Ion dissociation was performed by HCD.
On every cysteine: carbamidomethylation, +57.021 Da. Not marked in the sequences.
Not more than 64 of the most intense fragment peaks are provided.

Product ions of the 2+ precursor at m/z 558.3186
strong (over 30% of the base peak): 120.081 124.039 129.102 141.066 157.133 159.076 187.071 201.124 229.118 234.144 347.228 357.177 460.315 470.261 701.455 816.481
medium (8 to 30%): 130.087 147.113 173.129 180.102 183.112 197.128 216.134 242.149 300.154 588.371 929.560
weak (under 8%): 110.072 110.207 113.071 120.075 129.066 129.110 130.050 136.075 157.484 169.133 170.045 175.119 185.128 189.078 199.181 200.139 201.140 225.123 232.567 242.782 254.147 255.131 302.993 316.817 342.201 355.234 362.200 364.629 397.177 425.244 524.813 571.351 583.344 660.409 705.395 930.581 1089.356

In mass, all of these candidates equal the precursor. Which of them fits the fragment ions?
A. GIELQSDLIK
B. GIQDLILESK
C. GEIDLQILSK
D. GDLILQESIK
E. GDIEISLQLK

C, that is, GEIDLQILSK.

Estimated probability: 99%
Fragment ions: y1 (147.113) | y2 (234.144) | y3 (347.228) | y4 (460.315) | y5 (588.371) | y6 (701.455) | y7 (816.481) | y8 (929.560) | b2 (187.071) | b3 (300.154) | y1-H2O (129.102) | y1-NH3 (130.087) | y2-H2O (216.134) | a2 (159.076) | LS-CO internal (173.129) | LS-H2O internal (183.112) | LS internal (201.124) | ID internal (229.118) | LQ internal (242.149) | IDL internal (342.201) | LQI internal (355.234) | DLQ internal (357.177) | IDLQ internal (470.261)